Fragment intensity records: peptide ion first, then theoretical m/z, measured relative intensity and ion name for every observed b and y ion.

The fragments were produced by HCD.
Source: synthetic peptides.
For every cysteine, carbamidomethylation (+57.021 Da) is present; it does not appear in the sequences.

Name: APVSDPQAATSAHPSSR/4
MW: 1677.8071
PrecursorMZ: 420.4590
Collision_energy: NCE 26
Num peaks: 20
169.097 180 b(2)
175.119 50 y(1)
223.622 70 y(4)(2+)
268.166 100 b(3)
292.151 170 y(5)(2+)
371.186 70 y(7)(2+)
403.871 100 y(12)(3+)
421.709 100 y(8)(2+)
446.236 879 y(4)
457.228 300 y(9)(2+)
470.225 999 b(5)
471.224 220 y(14)(3+)
492.746 330 y(10)(2+)
583.295 250 y(5)
605.302 50 y(12)(2+)
654.332 90 y(6)
695.336 190 b(7)
741.364 70 y(7)
766.373 70 b(8)
842.411 60 y(8)

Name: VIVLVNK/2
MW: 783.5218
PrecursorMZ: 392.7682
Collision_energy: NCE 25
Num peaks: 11
147.113 20 y(1)
213.160 569 b(2)
261.156 250 y(2)
286.692 20 y(5)(2+)
312.228 80 b(3)
343.234 20 y(6)(2+)
360.224 210 y(3)
425.312 10 b(4)
473.308 220 y(4)
572.377 999 y(5)
685.461 120 y(6)

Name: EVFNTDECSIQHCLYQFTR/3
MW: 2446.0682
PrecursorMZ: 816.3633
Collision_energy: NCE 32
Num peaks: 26
175.119 260 y(1)
229.118 929 b(2)
276.167 200 y(2)
376.187 90 b(3)
423.235 340 y(3)
490.230 30 b(4)
551.294 480 y(4)
562.769 380 y(8)(2+)
626.798 70 y(9)(2+)
683.340 160 y(10)(2+)
714.357 609 y(5)
726.856 310 y(11)(2+)
806.872 579 y(12)(2+)
827.441 450 y(6)
871.393 579 y(13)(2+)
928.906 809 y(14)(2+)
979.430 979 y(15)(2+)
987.472 999 y(7)
1036.452 699 y(16)(2+)
1109.986 639 y(17)(2+)
1124.531 999 y(8)
1252.589 699 y(9)
1365.673 150 y(10)
1452.705 160 y(11)
1612.736 60 y(12)
1741.778 30 y(13)

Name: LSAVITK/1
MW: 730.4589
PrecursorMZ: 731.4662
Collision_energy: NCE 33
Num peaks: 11
147.113 140 y(1)
201.123 80 b(2)
248.160 460 y(2)
272.160 420 b(3)
361.245 569 y(3)
371.229 999 b(4)
460.313 130 y(4)
484.313 140 b(5)
531.350 90 y(5)
585.361 60 b(6)
618.382 80 y(6)

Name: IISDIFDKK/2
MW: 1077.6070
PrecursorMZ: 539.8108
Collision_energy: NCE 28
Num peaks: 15
147.113 20 y(1)
227.175 240 b(2)
275.208 140 y(2)
314.207 20 b(3)
390.235 30 y(3)
426.727 70 y(7)(2+)
429.234 50 b(4)
483.269 110 y(8)(2+)
537.303 60 y(4)
542.318 10 b(5)
650.387 70 y(5)
765.414 60 y(6)
804.414 20 b(7)
852.446 999 y(7)
965.530 130 y(8)

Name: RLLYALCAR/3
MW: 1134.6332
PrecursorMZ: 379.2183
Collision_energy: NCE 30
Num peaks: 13
175.119 280 y(1)
203.597 30 y(3)(2+)
246.156 190 y(2)
260.139 50 y(4)(2+)
270.192 130 b(2)
383.277 609 b(3)
406.187 999 y(3)
519.271 619 y(4)
546.340 669 b(4)
590.308 310 y(5)
617.377 589 b(5)
730.461 40 b(6)
753.371 50 y(6)